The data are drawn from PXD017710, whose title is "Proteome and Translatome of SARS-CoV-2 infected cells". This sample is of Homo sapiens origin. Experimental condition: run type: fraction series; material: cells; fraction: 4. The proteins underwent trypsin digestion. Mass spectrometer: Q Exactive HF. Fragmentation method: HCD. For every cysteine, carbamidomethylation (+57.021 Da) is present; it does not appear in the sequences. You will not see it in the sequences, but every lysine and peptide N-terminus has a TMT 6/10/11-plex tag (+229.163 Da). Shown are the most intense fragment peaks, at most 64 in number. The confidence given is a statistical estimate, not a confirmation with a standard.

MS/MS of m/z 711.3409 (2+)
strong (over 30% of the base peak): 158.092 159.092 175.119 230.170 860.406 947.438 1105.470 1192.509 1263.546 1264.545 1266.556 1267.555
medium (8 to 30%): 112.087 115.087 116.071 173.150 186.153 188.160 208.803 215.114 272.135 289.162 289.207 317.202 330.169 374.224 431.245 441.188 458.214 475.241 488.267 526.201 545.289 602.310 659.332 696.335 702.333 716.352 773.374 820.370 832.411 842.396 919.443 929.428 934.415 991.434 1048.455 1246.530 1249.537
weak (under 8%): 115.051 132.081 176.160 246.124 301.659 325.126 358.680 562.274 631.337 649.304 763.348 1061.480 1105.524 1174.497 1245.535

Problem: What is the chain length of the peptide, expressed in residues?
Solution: 15 residues in total.

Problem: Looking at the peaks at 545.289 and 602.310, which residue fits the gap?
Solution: Observed 57.021, residue mass 57.021, matched to glycine (G).

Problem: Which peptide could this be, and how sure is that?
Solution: SGGGGGGGGSSWGGR
How sure: 99%
Alternative assignments: nothing close

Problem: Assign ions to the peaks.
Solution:
* 175.119 = y1 +R
* 289.162 = y3 +GG
* 475.241 = y4 +W
* 562.274 = y5 +S
* 649.304 = y6 +S
* 763.348 = y8 +GG
* 820.370 = y9 +G
* 934.415 = y11 +GG
* 991.434 = y12 +G
* 1048.455 = y13 +G
* 1105.470 = y14 +G
* 317.202 = b1 +S
* 374.224 = b2 +G
* 431.245 = b3 +G
* 488.267 = b4 +G
* 545.289 = b5 +G
* 602.310 = b6 +G
* 659.332 = b7 +G
* 716.352 = b8 +G
* 773.374 = b9 +G
* 860.406 = b10 +S
* 947.438 = b11 +S
* 158.092 = y1-17
* 215.114 = y2-17
* 272.135 = y3-17
* 458.214 = y4-17
* 842.396 = b10-18
* 929.428 = b11-18
* 289.207 = a1
* 631.337 = a7
* 832.411 = a10
* 919.443 = a11
* 702.333 = prec-18^2+
* 115.051 = int. GG
* 112.087 = Imm-R-17
* 159.092 = Imm-W
* 230.170 = whole tag